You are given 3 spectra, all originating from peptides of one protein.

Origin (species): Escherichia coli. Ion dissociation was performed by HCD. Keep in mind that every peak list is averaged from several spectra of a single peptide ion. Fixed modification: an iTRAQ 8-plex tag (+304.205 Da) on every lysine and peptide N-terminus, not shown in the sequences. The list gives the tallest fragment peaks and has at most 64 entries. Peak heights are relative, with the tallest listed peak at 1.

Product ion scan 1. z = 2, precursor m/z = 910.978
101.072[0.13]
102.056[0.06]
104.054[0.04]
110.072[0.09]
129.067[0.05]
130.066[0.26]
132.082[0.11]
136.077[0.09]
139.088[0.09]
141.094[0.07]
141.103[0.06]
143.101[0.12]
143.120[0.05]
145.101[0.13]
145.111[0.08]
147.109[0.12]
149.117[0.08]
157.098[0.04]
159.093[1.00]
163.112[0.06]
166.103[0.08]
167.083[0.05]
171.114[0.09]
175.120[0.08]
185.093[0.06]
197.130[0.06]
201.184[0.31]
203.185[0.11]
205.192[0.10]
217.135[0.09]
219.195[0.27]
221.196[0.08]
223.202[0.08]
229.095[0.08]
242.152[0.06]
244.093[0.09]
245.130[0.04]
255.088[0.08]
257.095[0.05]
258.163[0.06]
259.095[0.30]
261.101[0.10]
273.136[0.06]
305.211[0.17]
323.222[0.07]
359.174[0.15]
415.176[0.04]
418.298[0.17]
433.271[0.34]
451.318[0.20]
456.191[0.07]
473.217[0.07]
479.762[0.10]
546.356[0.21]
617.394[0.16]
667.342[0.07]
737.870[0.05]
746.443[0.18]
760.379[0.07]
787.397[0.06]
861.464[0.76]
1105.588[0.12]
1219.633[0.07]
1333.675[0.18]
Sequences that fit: {"QLAEDPFNNWVAL": "very strong"}
Annotation:
mz,ion
159.093,Imm-W
861.464,b5
433.271,b1
546.356,b2
1333.675,b9
746.443,b4
305.211,tag ion
617.394,b3
359.174,internal-PFN
101.072,Imm-Q
1105.588,b7
473.217,internal-PFNN
1219.633,b8
102.056,Imm-E
415.176,internal-NNW

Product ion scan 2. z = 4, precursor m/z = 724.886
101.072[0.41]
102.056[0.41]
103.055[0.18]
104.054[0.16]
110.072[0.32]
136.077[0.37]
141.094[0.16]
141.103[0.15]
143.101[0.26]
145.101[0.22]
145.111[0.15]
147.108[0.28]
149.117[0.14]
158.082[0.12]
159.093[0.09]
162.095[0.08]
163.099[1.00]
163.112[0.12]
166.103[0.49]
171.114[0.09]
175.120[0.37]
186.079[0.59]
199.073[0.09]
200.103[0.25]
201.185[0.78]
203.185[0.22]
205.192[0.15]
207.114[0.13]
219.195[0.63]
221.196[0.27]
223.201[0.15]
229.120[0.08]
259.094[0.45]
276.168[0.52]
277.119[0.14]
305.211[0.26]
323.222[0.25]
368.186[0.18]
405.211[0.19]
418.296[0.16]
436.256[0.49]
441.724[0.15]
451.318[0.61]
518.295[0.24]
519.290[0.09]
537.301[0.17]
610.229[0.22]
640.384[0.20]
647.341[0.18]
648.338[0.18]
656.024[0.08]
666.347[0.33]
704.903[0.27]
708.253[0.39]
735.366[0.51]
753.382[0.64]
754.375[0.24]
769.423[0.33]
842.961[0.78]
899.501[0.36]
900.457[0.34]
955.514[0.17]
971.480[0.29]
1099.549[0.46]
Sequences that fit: {"MTESFAQLFEESLKEIETR": "very strong"}
Annotation:
mz,ion
842.961,y11^2+
753.382,b4
276.168,y2
735.366,b4-H2O
436.256,b1
1099.549,b7
101.072,Imm-Q
102.056,Imm-E
175.120,y1
899.501,y12^2+
900.457,b5
769.423,y10^2+
666.347,b3
971.480,b6
704.903,y9^2+
305.211,tag ion
518.295,y4
754.375,b4 13C
640.384,y8^2+
405.211,y3
648.338,b3-H2O
647.341,y5
537.301,b2
104.054,Imm-M
519.290,b2-H2O

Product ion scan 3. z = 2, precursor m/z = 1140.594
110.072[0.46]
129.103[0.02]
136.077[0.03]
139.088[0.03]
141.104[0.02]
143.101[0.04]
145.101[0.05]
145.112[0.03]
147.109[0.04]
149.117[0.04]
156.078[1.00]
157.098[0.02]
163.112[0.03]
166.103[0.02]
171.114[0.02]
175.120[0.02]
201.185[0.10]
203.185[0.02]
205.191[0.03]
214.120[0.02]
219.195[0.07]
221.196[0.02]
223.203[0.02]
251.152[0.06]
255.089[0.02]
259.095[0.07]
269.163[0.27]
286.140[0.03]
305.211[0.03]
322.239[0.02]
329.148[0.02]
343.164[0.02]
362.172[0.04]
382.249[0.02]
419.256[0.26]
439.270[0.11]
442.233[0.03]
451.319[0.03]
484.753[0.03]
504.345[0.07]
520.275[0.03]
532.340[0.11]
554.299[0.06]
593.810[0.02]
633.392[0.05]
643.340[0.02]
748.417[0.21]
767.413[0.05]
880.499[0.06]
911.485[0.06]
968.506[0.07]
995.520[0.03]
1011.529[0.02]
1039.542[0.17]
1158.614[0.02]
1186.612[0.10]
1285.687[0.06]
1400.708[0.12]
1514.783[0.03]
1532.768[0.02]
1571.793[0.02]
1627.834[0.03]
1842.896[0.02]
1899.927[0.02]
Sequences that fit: {"NLTDYGAFVDLGGVDGLLH": "very strong"}
Annotation:
mz,ion
156.078,y1
110.072,Imm-H
269.163,y2
419.256,b1
748.417,b4
1039.542,b7
1400.708,b10
532.340,b2
439.270,y4
1186.612,b8
968.506,b6
504.345,a2
251.152,y2-H2O
911.485,b5
1285.687,b9
880.499,y9
554.299,y5
767.413,y8
633.392,b3
362.172,internal-FVD
305.211,tag ion
286.140,internal-DLG
1627.834,b13
136.077,Imm-Y
1514.783,y15-H2O
995.520,y10
1532.768,y15
171.114,internal-LG
329.148,internal-GGVD
343.164,internal-DLGG
1158.614,a8
129.103,internal-GV-CO
157.098,internal-GV
382.249,y3
214.120,internal-GGV

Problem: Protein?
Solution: Small ribosomal subunit protein bS1 (rpsA, P0AG67).

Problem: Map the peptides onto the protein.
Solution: MTESFAQLFEESLKEIETR (1-19), NLTDYGAFVDLGGVDGLLH (201-219), QLAEDPFNNWVAL (435-447).

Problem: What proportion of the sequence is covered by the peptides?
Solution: 9% of the sequence (51 out of 557 residues).